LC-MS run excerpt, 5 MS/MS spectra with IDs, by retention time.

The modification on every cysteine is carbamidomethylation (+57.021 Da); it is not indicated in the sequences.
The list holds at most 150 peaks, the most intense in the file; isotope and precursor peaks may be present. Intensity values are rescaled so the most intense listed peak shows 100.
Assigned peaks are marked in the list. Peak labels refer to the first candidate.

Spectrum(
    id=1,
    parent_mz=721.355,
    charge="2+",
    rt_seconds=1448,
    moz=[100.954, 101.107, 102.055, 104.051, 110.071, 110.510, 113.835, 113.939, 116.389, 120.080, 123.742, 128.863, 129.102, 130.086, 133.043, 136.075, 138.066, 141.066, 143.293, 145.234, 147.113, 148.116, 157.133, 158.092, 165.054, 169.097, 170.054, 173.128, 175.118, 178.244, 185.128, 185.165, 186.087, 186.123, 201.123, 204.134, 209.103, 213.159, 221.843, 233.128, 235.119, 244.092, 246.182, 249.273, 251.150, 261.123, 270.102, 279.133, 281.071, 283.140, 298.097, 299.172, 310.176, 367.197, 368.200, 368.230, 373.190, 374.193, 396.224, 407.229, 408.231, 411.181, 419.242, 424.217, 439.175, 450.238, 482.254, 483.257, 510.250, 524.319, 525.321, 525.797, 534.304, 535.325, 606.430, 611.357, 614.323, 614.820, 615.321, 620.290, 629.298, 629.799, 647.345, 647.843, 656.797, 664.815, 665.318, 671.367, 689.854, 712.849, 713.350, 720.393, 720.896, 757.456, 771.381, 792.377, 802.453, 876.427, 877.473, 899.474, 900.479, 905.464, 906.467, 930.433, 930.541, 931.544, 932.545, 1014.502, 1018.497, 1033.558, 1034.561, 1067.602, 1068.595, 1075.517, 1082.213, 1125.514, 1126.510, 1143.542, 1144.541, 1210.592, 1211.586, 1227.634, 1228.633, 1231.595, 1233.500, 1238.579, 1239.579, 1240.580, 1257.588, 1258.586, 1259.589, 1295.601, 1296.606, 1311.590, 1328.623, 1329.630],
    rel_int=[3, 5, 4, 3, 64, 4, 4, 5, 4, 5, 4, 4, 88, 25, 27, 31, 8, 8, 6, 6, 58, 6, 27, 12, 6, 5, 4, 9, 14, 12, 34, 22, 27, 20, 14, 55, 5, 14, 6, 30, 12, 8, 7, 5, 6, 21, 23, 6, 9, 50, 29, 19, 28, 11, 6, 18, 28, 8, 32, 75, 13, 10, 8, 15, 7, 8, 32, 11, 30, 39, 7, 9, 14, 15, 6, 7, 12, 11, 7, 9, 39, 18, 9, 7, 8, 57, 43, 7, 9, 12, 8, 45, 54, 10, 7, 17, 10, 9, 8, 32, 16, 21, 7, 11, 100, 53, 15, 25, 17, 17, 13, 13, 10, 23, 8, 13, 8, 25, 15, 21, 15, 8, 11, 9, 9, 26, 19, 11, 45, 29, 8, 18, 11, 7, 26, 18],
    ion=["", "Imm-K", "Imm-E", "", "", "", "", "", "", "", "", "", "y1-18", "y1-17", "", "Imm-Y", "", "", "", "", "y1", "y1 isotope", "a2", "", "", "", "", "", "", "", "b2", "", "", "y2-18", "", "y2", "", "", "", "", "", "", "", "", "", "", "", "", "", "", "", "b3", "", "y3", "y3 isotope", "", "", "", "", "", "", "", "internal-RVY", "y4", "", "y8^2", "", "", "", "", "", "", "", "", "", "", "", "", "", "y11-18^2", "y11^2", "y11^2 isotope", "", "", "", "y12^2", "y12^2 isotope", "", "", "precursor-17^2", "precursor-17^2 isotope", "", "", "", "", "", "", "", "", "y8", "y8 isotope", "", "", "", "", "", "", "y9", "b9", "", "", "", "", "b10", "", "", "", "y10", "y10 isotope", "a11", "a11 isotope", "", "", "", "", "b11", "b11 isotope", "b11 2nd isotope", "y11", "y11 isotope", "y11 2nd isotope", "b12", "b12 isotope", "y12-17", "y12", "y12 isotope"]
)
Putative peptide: IANEDGRVYGYGK
Probability correct: 99%
Modified residues: none
Theoretical neutral mass: 1440.6997 Da
Matched intensity: 41%
Order not fixed by the main ion series: G6-Y9

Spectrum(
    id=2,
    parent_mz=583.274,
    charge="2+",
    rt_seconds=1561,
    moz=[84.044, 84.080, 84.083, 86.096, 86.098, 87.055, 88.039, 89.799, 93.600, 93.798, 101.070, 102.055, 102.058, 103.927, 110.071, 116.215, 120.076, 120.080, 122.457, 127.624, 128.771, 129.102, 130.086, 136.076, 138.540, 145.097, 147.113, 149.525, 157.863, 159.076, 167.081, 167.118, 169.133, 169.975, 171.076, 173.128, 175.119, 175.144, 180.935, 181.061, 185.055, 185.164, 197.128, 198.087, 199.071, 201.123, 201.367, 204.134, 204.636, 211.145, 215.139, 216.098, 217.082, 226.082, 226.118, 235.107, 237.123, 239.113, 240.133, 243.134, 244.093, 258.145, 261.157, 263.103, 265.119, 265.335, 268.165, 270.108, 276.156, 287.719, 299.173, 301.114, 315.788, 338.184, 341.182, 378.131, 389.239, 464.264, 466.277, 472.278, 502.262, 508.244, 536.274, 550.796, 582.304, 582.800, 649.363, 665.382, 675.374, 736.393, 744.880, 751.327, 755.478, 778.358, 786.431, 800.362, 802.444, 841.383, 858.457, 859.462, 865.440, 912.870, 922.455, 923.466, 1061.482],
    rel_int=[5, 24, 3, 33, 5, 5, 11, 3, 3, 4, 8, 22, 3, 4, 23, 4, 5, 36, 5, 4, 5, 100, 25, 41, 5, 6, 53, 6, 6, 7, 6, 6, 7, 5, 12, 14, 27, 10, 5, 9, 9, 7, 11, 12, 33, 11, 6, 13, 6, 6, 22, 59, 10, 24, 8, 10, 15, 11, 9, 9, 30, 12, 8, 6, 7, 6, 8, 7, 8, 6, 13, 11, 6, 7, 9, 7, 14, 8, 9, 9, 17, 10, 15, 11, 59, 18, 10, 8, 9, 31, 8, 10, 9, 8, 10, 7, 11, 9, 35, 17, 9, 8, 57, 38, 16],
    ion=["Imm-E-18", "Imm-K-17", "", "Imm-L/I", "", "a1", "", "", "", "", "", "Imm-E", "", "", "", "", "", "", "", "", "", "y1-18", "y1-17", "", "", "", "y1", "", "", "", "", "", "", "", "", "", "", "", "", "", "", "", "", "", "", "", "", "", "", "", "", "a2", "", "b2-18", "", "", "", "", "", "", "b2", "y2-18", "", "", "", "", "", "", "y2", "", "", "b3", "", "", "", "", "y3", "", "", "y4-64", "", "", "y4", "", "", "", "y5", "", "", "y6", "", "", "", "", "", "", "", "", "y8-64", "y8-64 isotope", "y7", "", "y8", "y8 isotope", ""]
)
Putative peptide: NEGESIM[Oxidation]LEK
Probability correct: 99%
Modified residues: oxidation on M7
Theoretical neutral mass: 1164.5333 Da
Matched intensity: 43%
Order not fixed by the main ion series: N1-E2

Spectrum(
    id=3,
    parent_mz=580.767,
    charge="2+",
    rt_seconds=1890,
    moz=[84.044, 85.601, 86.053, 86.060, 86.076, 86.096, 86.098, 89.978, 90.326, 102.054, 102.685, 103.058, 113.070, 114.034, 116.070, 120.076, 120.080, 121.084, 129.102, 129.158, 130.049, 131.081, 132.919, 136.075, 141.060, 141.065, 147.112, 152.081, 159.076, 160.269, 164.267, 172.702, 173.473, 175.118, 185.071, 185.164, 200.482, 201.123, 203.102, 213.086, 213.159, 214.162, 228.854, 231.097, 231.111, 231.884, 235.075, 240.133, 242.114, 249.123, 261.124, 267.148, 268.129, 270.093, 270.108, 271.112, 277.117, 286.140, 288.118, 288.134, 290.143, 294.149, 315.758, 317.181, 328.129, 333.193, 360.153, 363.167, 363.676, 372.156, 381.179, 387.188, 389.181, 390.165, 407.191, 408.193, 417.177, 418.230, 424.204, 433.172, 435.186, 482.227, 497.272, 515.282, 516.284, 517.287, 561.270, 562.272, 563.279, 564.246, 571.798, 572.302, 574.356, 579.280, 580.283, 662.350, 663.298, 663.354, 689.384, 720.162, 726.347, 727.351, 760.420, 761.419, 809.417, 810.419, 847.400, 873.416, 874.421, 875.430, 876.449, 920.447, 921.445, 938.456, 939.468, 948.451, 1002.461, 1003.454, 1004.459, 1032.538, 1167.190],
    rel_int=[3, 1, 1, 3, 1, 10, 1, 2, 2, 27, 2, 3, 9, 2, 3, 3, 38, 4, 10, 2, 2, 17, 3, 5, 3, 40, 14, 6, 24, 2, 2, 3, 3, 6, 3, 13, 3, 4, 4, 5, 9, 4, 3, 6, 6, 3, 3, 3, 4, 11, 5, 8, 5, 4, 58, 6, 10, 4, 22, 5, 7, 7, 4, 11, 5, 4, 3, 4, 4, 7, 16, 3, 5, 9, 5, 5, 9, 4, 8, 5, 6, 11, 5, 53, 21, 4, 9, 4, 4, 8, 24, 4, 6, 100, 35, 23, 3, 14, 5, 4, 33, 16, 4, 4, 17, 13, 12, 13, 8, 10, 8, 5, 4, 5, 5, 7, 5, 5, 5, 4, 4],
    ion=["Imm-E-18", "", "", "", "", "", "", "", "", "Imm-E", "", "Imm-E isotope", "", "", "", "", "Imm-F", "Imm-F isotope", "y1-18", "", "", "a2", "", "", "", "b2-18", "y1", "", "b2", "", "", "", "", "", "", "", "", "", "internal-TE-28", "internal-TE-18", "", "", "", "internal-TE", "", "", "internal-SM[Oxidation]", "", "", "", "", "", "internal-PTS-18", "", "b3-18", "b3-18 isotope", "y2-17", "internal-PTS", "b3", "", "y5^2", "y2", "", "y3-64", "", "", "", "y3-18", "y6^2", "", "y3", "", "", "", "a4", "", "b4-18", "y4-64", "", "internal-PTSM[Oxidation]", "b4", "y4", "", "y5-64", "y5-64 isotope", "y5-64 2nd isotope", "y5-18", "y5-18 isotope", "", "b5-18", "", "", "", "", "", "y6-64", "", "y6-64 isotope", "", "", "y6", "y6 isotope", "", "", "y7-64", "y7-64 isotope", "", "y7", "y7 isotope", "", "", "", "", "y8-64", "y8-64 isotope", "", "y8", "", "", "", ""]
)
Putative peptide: GTEFFPTSM[Oxidation]K
Probability correct: 99%
Modified residues: oxidation on M9
Theoretical neutral mass: 1159.5220 Da
Matched intensity: 57%
Order not fixed by the main ion series: G1-T2

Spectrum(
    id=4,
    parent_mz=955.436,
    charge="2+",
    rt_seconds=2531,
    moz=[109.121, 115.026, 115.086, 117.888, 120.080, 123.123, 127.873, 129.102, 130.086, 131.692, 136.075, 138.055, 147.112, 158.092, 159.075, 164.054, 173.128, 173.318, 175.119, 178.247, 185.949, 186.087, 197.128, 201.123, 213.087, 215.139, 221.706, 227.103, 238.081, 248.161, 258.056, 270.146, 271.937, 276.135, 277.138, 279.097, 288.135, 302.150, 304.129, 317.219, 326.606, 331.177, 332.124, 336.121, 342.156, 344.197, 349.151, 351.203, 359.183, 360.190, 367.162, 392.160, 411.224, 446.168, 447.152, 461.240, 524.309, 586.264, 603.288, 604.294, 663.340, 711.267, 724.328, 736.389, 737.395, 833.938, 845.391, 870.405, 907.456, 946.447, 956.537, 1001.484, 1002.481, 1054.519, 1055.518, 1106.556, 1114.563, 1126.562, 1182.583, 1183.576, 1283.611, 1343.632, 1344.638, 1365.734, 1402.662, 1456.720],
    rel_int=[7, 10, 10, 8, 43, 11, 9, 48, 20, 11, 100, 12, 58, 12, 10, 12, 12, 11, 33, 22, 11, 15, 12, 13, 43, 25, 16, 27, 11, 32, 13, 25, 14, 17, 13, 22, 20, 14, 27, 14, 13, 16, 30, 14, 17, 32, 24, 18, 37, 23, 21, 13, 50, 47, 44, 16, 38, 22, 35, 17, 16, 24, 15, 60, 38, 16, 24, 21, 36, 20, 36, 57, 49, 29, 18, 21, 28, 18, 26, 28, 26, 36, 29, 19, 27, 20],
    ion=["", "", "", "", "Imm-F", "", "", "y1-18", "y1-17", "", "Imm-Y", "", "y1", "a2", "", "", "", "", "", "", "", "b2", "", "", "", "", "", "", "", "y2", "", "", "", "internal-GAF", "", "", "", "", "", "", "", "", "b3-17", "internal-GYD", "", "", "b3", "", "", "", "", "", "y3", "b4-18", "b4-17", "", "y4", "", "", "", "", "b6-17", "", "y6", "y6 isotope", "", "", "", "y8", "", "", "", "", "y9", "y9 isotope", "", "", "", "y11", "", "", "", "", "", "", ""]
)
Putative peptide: QGYDYTGAFGNPDIYTK
Probability correct: 99%
Modified residues: none
Theoretical neutral mass: 1908.8530 Da
Matched intensity: 39%
Order not fixed by the main ion series: Q1-G2, D4-T6, G7-A8, G10-N11, P12-D13

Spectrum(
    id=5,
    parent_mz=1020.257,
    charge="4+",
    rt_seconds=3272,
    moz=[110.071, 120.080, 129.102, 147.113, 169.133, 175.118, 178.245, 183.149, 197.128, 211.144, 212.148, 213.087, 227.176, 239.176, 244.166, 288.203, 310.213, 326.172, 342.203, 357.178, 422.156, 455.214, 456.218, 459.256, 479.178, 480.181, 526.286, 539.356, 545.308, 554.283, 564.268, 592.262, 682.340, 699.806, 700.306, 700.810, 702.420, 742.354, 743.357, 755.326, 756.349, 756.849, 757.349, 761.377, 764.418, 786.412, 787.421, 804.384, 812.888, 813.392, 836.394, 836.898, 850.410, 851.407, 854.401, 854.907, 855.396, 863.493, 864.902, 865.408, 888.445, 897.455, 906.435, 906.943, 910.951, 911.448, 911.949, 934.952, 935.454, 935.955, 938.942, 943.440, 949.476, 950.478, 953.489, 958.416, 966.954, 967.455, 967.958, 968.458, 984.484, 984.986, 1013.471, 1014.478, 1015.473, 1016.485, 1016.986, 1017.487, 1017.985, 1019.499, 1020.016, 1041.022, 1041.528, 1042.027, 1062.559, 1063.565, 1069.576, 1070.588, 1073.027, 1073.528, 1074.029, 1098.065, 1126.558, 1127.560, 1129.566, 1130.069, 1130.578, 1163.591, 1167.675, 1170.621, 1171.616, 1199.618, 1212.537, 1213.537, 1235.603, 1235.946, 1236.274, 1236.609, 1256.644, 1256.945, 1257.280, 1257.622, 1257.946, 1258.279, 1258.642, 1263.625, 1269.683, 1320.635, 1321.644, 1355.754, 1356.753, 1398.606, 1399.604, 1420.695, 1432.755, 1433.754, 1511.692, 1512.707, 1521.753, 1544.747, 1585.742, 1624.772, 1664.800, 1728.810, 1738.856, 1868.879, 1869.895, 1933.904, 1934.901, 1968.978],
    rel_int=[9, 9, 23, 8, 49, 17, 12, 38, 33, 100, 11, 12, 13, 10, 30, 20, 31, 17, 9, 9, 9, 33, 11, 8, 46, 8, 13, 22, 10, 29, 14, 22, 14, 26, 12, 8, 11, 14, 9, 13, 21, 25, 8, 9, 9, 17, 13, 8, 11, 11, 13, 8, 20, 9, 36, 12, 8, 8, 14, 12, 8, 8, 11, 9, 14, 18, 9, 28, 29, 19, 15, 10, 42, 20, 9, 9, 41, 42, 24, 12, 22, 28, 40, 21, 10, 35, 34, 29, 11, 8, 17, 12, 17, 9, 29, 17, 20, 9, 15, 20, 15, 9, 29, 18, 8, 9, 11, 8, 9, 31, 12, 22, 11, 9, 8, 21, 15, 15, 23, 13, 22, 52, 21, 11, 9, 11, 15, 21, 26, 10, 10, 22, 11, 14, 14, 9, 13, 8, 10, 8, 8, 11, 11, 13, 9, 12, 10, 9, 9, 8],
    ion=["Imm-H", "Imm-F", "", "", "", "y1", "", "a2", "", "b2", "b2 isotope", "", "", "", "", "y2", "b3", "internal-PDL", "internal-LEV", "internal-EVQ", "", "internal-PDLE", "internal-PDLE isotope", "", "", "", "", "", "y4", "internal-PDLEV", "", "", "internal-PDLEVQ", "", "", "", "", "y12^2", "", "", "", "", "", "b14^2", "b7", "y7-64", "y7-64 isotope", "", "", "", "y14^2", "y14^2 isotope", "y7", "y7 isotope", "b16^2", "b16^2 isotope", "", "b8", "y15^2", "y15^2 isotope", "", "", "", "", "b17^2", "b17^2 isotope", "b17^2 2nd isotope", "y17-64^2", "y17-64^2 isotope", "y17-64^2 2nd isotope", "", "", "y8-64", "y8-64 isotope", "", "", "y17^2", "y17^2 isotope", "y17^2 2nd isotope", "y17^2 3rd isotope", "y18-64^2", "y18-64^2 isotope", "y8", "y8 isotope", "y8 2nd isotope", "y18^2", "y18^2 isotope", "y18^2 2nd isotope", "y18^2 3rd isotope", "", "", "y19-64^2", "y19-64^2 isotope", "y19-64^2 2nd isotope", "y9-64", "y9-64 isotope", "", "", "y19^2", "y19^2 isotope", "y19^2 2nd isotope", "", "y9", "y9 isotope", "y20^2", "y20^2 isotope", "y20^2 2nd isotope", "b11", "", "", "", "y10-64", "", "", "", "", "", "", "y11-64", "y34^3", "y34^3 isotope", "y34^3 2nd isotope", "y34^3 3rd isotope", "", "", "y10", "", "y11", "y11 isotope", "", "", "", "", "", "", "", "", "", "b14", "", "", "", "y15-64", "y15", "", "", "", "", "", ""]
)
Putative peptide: IPVPDLEVQGDKDDADLLIVGFGSTYGHLYSAM[Oxidation]QELR
Probability correct: 99%
Modified residues: oxidation on M33
Theoretical neutral mass: 4077.0041 Da
Matched intensity: 61%
Order not fixed by the main ion series: I1-P2, P4-E7, Q9-D11, K12-D14, A15-D16, G21-F22, S24-T25, S31-M33, Q34-E35

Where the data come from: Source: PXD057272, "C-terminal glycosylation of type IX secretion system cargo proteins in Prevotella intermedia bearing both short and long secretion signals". Taxonomy: Prevotella intermedia ATCC 25611 = DSM 20706. Conditions of this sample: strain: ATCC 25611; medium: brain-heart infusion and tryptic soy broth with hemin, vitamin K and cysteine; time: 24 h growth. The protease used was trypsin. Note that the instrument was Orbitrap Fusion Lumos.